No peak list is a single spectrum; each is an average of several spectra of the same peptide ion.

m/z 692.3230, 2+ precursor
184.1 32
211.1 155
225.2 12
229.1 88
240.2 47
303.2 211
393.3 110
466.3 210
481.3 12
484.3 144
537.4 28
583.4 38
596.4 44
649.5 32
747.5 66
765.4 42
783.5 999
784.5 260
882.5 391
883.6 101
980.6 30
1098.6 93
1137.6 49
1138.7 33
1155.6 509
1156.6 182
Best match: EVGTDVSTYEQR (very likely, 90%)
Modified residues: none
Elemental formula: C57H90N16O24
Share of listed intensity explained: 85%
Bond coverage: 5 of 11
Peaks accounted for: {"783.5": "y6", "1155.6": "y10", "882.5": "y7", "784.5": "y6+i", "303.2": "y2", "1156.6": "y10+i", "211.1": "b2-H2O", "484.3": "b5-H2O", "883.6": "y7+i", "1098.6": "y9", "229.1": "b2", "1137.6": "y10-H2O", "765.4": "y6-H2O", "583.4": "b6-H2O", "1138.7": "y10-H2O+i", "980.6": "y8-NH3"}

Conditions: Origin (species): Zea mays. Fragmentation = HCD. MS2 resolution: low (0.5 m/z tolerance).